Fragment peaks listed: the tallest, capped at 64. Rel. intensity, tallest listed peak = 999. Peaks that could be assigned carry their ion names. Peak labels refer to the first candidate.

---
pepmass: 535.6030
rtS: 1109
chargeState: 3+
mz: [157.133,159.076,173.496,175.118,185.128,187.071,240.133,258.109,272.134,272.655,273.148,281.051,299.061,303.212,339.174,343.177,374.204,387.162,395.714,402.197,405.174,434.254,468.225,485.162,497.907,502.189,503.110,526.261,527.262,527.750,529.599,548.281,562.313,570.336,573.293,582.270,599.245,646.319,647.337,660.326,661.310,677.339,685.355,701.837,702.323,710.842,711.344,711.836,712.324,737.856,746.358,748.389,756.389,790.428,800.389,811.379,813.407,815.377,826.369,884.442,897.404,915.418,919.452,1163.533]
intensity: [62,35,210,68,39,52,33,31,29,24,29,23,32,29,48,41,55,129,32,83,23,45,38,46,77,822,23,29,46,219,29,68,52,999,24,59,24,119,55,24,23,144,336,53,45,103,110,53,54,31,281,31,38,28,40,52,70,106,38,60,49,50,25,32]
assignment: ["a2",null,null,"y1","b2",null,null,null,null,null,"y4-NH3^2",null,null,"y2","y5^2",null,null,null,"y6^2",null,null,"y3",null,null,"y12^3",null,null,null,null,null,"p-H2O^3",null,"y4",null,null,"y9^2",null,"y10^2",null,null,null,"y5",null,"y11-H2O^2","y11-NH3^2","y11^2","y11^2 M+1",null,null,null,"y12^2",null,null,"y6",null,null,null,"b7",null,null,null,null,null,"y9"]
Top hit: IAEKDEEIDQMKR
Confidence in the match: very strong, 99%
Could also be: none in contention
Mods: none | Elemental formula: C66H113N19O25S | Monoisotopic mass: 1603.7876 Da | Matched intensity: 28% | Bonds covered: 10 of 12 | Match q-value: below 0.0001 | Residues whose order the peaks leave open: D5-E7

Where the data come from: Species sampled: Sus scrofa. Experimental condition: material: vocal fold; treatment: native (not decellularized). Proteolysis: trypsin. The instrument used was Orbitrap Fusion.